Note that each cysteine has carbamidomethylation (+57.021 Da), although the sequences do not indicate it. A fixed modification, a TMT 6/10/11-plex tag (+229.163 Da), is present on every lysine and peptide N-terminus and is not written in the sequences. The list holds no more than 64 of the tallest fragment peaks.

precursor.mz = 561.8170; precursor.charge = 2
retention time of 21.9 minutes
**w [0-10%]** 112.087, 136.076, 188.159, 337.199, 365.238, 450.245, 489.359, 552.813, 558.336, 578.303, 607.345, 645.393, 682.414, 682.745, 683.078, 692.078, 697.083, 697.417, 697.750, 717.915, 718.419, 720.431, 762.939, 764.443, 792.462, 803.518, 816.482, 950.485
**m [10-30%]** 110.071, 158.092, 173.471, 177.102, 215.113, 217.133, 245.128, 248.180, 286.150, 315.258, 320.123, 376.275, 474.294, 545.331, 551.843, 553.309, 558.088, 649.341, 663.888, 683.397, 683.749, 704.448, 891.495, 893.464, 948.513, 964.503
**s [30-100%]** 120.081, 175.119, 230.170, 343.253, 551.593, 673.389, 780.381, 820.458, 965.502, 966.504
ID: IMAQFAGR
Match confidence: 99%
Modifications: only the fixed ones
Calculated mass: 1121.6218 Da
Error: -2.1 ppm
Intensity explained: 48%
Backbone bonds with an ion: 7 of 7
Measured neutral mass: 1121.619 Da
Interpreted peaks: 175.119 -> y1 +R | 450.245 -> y4 +FAG | 578.303 -> y5 +Q | 649.341 -> y6 +A | 780.381 -> y7 +M | 343.253 -> b1 +I | 474.294 -> b2 +M | 545.331 -> b3 +A | 673.389 -> b4 +Q | 820.458 -> b5 +F | 891.495 -> b6 +A | 948.513 -> b7 +G | 158.092 -> y1-NH3 | 215.113 -> y2-NH3 | 286.150 -> y3-NH3 | 315.258 -> a1 | 645.393 -> a4 | 792.462 -> a5 | 552.813 -> prec-H2O++ | 553.309 -> prec-NH3++ | 112.087 -> imm. R-NH3 | 120.081 -> imm. F | 230.170 -> whole tag

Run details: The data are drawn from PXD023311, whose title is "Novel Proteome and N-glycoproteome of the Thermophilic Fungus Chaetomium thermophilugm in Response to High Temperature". Source organism: Thermochaetoides thermophila. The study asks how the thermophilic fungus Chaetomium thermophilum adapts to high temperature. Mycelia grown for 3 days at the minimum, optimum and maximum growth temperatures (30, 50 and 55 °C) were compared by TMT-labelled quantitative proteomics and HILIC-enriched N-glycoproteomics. Recorded for this sample: strain: CGMCC 3.17990; material: mycelium; medium: CCM medium; time: 3 days growth; temperature: 30, 50 and 55 °C mixed in one TMT set; fraction: 18. The proteins had been digested by trypsin. Tandem mass spectra were obtained on Q Exactive Plus by means of HCD fragmentation.